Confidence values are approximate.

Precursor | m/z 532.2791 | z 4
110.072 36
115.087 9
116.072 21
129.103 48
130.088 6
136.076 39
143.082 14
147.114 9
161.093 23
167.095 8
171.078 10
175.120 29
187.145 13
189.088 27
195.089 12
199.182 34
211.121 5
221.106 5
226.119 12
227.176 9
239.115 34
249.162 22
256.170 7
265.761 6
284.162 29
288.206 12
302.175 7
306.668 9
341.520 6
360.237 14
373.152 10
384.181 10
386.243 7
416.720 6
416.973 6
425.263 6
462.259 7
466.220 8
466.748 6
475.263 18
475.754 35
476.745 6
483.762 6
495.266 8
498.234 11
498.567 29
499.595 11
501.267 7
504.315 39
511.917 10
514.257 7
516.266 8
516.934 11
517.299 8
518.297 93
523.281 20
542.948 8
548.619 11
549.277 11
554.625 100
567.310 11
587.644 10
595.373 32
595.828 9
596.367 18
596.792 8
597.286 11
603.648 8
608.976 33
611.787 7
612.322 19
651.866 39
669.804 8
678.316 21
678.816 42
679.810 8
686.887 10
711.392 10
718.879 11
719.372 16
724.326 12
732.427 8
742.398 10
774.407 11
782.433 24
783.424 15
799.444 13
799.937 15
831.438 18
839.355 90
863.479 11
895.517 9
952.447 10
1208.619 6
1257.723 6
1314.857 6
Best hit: STIYPQM(+15.99)VGHTIAVHDGRK [0.99]
Elemental formula: C92H148N28O28S
Theoretical neutral mass: 2125.0739 Da
Bond coverage: 13 of 18
Taxon: Acididesulfobacillus acetoxydans
Observed mass: 2125.087 Da
Order not shown by the fragments: S1-T2, P5-Q6, M7-V8, H10-T11, G17-R18
Explained peaks: imm. H at 110.07 | y1-H2O+ at 129.10 | y1-NH3+ at 130.09 | imm. Y at 136.08 | y1+ at 147.11 | a2+ at 161.09 | b2-H2O+ at 171.08 | b2+ at 189.09 | b3-H2O+ at 284.16 | b3+ at 302.18 | y5++ at 306.67 | y3+ at 360.24 | internal HDGR at 466.22 | y4+ at 475.26 | y15+++ at 554.63 | y10++ at 567.31 | y11++ at 595.83 | y16+++ at 608.98 | y5+ at 612.32 | y6+ at 711.39 | y13++ at 718.88 | y7+ at 782.43 | y15++ at 831.44 | y8+ at 895.52

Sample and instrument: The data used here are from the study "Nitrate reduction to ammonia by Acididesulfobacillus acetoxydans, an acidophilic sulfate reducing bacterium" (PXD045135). The sample was prepared from Acididesulfobacillus acetoxydans. Recorded for this sample: strain: DSM 29876; material: cells; medium: anoxic basal medium with glycerol and yeast extract; time: mid-exponential phase; treatment: nitrate as electron acceptor (20 mM nitrate). The proteins underwent trypsin digestion. MS/MS on Orbitrap Exploris 480, fragmentation by HCD.